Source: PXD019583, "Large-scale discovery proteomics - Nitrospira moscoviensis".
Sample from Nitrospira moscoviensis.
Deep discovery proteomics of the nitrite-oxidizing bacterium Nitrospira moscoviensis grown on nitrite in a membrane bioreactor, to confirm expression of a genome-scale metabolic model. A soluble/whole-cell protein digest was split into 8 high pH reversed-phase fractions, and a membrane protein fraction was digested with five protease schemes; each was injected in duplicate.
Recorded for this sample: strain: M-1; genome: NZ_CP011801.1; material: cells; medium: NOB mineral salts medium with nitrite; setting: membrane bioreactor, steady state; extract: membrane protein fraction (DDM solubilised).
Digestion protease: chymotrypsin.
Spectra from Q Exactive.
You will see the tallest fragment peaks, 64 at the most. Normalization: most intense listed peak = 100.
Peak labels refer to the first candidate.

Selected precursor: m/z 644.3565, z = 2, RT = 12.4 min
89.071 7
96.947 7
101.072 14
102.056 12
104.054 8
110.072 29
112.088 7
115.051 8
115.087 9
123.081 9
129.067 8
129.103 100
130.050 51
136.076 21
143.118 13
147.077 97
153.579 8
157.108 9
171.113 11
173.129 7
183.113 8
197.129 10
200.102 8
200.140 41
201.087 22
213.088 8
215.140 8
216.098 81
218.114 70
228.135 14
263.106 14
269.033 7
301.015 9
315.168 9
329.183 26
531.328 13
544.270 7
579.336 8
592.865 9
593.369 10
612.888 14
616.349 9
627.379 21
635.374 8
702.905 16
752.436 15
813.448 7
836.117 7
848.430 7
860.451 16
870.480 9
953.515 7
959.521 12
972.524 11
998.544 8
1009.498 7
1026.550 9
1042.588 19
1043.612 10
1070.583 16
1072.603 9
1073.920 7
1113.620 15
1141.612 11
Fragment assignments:
  147.077 y1 +Q
  218.114 y2 +A
  860.451 y8
  959.521 y9 +V
  1072.603 y10 +L
  216.098 b2 +TN
  329.183 b3 +L
  870.480 b8
  1070.583 b10 +TV
  1141.612 b11 +A
  129.067 y1-H2O
  130.050 y1-NH3
  200.102 y2-H2O
  201.087 y2-NH3
  953.515 b9-H2O
  101.072 Imm-Q
  112.088 Imm-R-NH3
Best hit: TNLVARSQTVAQ (confidence 99%)
Intensity explained: 43% | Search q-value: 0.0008 | Taxon: Nitrospira moscoviensis | Observed mass: 1286.698 Da | Specificity: one end was not made by the enzyme